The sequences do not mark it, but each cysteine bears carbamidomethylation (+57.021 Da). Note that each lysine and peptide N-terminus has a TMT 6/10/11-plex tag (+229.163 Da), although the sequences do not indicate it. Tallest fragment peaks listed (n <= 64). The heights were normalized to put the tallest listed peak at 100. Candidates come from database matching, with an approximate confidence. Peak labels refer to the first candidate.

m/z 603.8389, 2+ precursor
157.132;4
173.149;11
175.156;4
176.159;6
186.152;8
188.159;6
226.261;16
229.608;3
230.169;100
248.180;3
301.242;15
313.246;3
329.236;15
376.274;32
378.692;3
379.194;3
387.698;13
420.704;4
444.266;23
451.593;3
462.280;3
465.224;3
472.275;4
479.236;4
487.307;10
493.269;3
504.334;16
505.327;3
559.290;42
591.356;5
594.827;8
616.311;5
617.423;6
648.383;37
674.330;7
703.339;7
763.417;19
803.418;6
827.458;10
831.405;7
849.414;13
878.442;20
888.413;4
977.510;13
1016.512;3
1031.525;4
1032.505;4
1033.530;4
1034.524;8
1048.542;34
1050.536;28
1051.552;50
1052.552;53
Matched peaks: cleaved tag 230.169 | b3 559.290 | y4 648.383 | y1 376.274 | b2 444.266 | y6 878.442 | y5 763.417 | y2 504.334 | a1 301.242 | b1 329.236 | y2-17 487.307 | precursor-18^2 594.827 | b6 831.405 | b5 703.339 | y3 591.356 | b4 616.311
Likeliest peptide: VDDGSQK (confident, 99%)
Calculated monoisotopic mass: 1205.6658 Da
Matched intensity: 50%
Backbone bonds with an ion: 6 of 6
Protein: WASH complex subunit 4 (WASHC4, Q2M389)
Location: 15-21
Species: Homo sapiens
Residues the ladder does not order: none

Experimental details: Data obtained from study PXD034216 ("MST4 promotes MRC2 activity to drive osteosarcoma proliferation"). The sample comes from Homo sapiens. Sample conditions: strain: SaOS-2; material: osteosarcoma cells; tmt mix: MST4 overexpression and empty vector control, three replicates each. The peptides result from digestion with trypsin. The measurements used Orbitrap Fusion as the mass spectrometer and HCD for fragmentation.